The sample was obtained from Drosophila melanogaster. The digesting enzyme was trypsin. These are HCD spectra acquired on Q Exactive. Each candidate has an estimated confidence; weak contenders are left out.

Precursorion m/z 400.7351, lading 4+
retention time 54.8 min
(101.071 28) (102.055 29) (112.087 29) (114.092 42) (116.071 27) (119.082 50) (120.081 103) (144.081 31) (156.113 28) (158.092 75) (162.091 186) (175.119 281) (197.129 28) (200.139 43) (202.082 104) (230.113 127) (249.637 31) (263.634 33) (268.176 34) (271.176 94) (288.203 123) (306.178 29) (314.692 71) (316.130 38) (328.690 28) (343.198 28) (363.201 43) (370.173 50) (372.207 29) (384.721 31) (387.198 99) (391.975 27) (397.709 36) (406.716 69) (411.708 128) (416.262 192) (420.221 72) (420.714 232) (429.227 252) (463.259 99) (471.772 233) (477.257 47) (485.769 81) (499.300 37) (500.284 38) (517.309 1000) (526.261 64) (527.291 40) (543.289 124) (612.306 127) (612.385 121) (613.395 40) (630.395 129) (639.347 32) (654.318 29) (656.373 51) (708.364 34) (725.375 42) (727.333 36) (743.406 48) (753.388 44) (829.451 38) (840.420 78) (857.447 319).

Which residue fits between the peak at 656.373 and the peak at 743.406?
Delta = 87.033; match: serine (S) (residue mass 87.032).

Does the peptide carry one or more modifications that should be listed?
No reportable modification.

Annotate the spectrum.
{"175.119": "y_1", "288.203": "y_2", "416.262": "y_3", "517.309": "y_4", "630.395": "y_5", "543.289": "b_4", "656.373": "b_5", "328.690": "b_5²⁺", "743.406": "b_6", "372.207": "b_6²⁺", "857.447": "b_7", "429.227": "b_7²⁺", "485.769": "b_8²⁺", "158.092": "y_1-NH3", "271.176": "y_2-NH3", "499.300": "y_4-H2O", "500.284": "y_4-NH3", "612.385": "y_5-H2O", "268.176": "b_2-NH3", "526.261": "b_4-NH3", "263.634": "b_4-NH3²⁺", "639.347": "b_5-NH3", "363.201": "b_6-H2O²⁺", "840.420": "b_7-NH3", "420.221": "b_7-H2O²⁺", "420.714": "b_7-NH3²⁺", "477.257": "b_8-NH3²⁺", "829.451": "a_7", "202.082": "SN internal", "230.113": "TQ internal", "343.198": "LTQ internal", "101.071": "immonium Q", "102.055": "immonium E", "112.087": "immonium R-NH3"}

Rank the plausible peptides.
KREELSNILTQLR (0.99)

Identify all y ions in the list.
y1, y2, y3, y4 and y5.

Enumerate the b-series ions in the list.
b4, b5, b6, b7 and b8.

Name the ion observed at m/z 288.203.
That peak, m/z 288.203, is y_2: the last 2 residues (LR), charge 1+.